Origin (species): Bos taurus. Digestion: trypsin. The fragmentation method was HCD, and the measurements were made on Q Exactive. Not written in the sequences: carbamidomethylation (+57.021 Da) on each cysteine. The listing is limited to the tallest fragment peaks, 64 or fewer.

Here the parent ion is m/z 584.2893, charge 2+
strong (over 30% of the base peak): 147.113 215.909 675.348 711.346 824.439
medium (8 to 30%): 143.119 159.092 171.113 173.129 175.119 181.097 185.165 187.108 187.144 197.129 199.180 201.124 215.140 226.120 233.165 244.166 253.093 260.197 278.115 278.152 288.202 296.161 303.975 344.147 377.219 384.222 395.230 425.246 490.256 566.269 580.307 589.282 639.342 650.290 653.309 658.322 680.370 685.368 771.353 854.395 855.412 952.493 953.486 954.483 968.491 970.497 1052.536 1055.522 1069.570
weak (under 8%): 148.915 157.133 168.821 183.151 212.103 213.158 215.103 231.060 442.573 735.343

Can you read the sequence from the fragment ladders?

The uncharged mass of the precursor at m/z 584.2893 (2+) is 1166.564 Da.

From a start of water plus a proton (19.018), the y ions read from the C-terminal end:
y1 175.119: +156.101 = R
y2 288.202: +113.083 = L/I
y4 580.307: +292.105 = a gap, perhaps E + Y
y5 711.346: +131.039 = M
y6 824.439: +113.093 = L/I
y8 1052.536: +228.097 = a gap, perhaps D + L/I, or E + V, or M + P, or N + N
Remainder from the last y ion to MH+: 115.04 = D

Take a proton (1.007) as the start and read the b series from the N-terminus:
b2 231.060: +230.053 = perhaps D + D
b3 344.147: +113.087 = L/I

Across the two ladders, b 231.060 to the complement of y 1052.536: 115.02 = D

What the steps support is DDLLM{292.105}LR; they leave the rest open. L is written for L/I.

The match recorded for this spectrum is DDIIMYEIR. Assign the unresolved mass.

- YE: calculated 292.106, observed 292.105
Whole peptide: calculated 1166.564 Da, measured 1166.564.

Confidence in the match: 99%
What each peak is: y1 at 175.119 | b2 at 231.060 | y2 at 288.202 | b3 at 344.147 | y4 at 580.307 | y5 at 711.346 | y6 at 824.439 | y8 at 1052.536